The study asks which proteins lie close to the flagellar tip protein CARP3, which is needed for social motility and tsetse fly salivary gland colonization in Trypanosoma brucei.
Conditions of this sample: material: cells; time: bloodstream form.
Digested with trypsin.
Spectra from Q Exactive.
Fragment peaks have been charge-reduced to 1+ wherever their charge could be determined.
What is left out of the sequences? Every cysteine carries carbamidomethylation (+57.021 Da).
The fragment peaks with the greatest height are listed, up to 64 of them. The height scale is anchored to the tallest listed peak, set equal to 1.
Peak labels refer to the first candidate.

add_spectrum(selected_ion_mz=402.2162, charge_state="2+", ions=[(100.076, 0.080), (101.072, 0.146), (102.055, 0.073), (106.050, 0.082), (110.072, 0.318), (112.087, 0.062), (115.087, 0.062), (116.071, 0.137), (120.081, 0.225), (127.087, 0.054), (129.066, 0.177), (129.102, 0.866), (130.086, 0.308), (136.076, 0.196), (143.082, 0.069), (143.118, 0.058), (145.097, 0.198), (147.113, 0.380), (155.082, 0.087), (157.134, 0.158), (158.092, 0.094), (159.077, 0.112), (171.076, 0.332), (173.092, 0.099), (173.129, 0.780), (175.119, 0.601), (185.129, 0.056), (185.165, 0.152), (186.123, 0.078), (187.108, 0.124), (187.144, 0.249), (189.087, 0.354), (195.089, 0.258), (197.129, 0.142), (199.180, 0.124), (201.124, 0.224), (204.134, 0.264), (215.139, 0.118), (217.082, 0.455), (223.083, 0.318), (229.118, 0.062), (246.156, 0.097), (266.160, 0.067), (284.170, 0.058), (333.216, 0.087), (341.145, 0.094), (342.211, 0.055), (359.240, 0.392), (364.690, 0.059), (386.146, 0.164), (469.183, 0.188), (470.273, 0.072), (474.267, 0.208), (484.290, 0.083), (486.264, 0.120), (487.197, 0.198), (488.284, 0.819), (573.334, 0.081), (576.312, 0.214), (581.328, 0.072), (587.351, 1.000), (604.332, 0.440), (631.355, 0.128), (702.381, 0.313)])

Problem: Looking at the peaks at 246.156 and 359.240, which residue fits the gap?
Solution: Difference 113.084, in line with leucine or isoleucine (L/I) (residue mass 113.084).

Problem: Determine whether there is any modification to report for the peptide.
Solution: Modifications to report: none.

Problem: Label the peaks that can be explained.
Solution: {"175.119": "y1", "246.156": "y2", "359.240": "y3", "488.284": "y4", "587.351": "y5", "702.381": "y6", "217.082": "b2", "158.092": "y1-NH3", "342.211": "y3-NH3", "470.273": "y4-H2O", "189.087": "a2", "102.055": "E immonium", "112.087": "R-NH3 immonium"}

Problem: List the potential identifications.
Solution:
- TDVEIAR, 99%

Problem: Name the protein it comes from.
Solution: Paraflagellar rod component (Tb08.30K1.530, Q57TU7), residues 242 to 248.

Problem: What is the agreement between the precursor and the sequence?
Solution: Referenced to the computed m/z of 402.2165, the error is -0.8 ppm.

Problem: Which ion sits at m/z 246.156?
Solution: The ion y2 gives the peak at m/z 246.156; it corresponds to the last 2 residues (AR), charge 1+.

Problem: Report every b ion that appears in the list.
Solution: b2.